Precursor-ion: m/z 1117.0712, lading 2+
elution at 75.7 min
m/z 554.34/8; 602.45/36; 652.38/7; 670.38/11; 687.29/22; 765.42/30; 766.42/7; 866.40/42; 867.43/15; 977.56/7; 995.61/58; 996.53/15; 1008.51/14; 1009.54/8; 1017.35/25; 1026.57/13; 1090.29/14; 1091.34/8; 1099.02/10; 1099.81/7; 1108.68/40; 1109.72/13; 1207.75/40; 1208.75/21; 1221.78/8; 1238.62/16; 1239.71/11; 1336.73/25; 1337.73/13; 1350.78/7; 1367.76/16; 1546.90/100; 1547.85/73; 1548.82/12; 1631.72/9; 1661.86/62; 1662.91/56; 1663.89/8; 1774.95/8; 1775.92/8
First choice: SLGNSIDPLEVIETYGADALR (prob. 0.99)
Precursor error: +0.2 ppm | Explained intensity: 91% | Bond coverage: 11 of 20 | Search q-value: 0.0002
Explained peaks:
b6-H2O+ 554.34
y6+ 602.45
b7-NH3+ 670.38
b7+ 687.29
y7+ 765.42
y8+ 866.40
y8+ isotope 867.43
y9-H2O+ 977.56
y9+ 995.61
y9+ isotope 996.53
b10-H2O+ 1008.51
y19++ 1017.35
b10+ 1026.57
y10+ 1108.68
y10+ isotope 1109.72
y11+ 1207.75
y11+ isotope 1208.75
b12-NH3+ 1221.78
b12+ 1238.62
b12+ isotope 1239.71
y12+ 1336.73
y12+ isotope 1337.73
b13-NH3+ 1350.78
b13+ 1367.76
y14+ 1546.90
y14+ isotope 1547.85
b15+ 1631.72
y15+ 1661.86
y15+ isotope 1662.91
y16+ 1774.95
y16+ isotope 1775.92

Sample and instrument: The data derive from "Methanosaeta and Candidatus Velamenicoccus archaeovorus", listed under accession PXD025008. Conditions of this sample: run type: fraction series; organism: Methanosaeta and Candidatus Velamenicoccus archaeovorus (enrichment culture); material: cells; medium: methanogenic medium with limonene as carbon source; extract: 10 000 S pellet (10kS cells); fraction: gel slice 01. Cleavage enzyme: trypsin. Fragmentation was carried out by CID, with LTQ Orbitrap Velos as the instrument. Fragments were measured at unit resolution, so match them within 0.5 m/z.